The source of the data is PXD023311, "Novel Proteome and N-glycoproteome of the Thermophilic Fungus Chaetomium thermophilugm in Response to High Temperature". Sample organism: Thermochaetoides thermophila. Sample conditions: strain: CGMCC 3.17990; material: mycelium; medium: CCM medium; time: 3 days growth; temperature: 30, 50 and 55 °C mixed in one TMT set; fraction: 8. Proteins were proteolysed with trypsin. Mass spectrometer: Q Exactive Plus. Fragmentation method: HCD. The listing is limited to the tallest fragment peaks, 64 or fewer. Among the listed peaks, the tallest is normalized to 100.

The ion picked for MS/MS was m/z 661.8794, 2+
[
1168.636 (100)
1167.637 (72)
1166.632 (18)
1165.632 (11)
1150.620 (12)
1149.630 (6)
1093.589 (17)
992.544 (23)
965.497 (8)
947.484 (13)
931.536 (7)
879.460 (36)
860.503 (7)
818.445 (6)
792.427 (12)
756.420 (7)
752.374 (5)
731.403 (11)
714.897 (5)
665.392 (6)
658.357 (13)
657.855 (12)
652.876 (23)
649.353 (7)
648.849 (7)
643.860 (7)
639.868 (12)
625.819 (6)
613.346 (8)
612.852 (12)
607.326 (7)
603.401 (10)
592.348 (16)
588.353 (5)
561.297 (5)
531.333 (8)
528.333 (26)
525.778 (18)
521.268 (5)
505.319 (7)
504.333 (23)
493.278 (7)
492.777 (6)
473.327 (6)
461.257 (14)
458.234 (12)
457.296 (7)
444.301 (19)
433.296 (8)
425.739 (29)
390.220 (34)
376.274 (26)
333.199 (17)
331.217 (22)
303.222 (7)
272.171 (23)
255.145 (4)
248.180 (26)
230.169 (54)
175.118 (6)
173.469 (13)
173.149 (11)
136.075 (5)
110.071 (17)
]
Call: [TMT6plex]-TISEASEK[TMT6plex]
Estimated probability: 99%
Lower-ranked matches: none close
Mods: a TMT 6/10/11-plex tag on the N-terminus and a TMT 6/10/11-plex tag on K8; Chemical formula: C51[13C]8H101N11[15N]2O20; Mass error: -4.0 ppm; Intensity explained: 28%; Bond coverage: 6 of 7; Protein: Reverse transcriptase domain-containing protein (CTHT_0008870, G0S062); Position in protein: 199-206; Taxon: Chaetomium thermophilum; Measured neutral mass: 1321.744 Da; Residues whose order the peaks leave open: E4-A5
Assignments:
tag ion 230.169
a1 303.222
b1 331.217
y1 376.274
b2 444.301
y2 505.319
b3 531.333
y3 592.348
p-H2O++ 652.876
y5 792.427
b6 818.445
y6 879.460
b7 947.484
y7 992.544